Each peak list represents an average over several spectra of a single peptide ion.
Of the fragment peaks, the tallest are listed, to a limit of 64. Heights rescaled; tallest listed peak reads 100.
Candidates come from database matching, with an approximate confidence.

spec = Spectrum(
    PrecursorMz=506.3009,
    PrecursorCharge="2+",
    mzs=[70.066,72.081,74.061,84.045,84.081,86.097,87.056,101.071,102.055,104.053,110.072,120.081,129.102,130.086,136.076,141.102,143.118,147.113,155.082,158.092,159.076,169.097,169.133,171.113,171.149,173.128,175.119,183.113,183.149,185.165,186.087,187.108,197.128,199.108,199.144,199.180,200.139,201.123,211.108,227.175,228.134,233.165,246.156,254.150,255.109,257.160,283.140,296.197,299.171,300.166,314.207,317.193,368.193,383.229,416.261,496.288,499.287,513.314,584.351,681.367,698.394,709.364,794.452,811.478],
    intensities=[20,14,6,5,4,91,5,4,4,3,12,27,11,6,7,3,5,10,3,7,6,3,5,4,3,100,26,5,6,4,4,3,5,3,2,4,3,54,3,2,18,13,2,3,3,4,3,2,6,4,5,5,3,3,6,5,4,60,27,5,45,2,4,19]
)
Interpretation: SLLNAPVAAR
Posterior probability: 99%
Not ruled out: none
Modified residues: none
Calculated mass: 1010.5873 Da
Intensity explained: 79%
Species: Escherichia coli
Order not fixed by the main ion series: S1-L2
Fragment matches: 175.119 y1; 246.156 y2; 317.193 y3; 416.261 y4; 513.314 y5; 257.160 y5++; 584.351 y6; 698.394 y7; 811.478 y8; 201.123 b2; 314.207 b3; 499.287 b5; 158.092 y1-NH3; 300.166 y3-NH3; 496.288 y5-NH3; 681.367 y7-NH3; 794.452 y8-NH3; 183.113 b2-H2O; 296.197 b3-H2O; 173.128 a2; 141.102 internal AP-CO; 143.118 internal VA-CO; 169.097 internal AP; 169.133 internal PV-CO; 171.113 internal VA; 186.087 internal NA; 197.128 internal PV; 199.180 internal LL-CO; 200.139 internal LN-CO; 227.175 internal LL; 228.134 internal LN; 283.140 internal NAP; 299.171 internal LNA; 70.066 imm. P; 72.081 imm. V; 86.097 imm. L/I; 87.056 imm. N

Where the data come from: Sample: Escherichia coli. The method of fragmentation was HCD.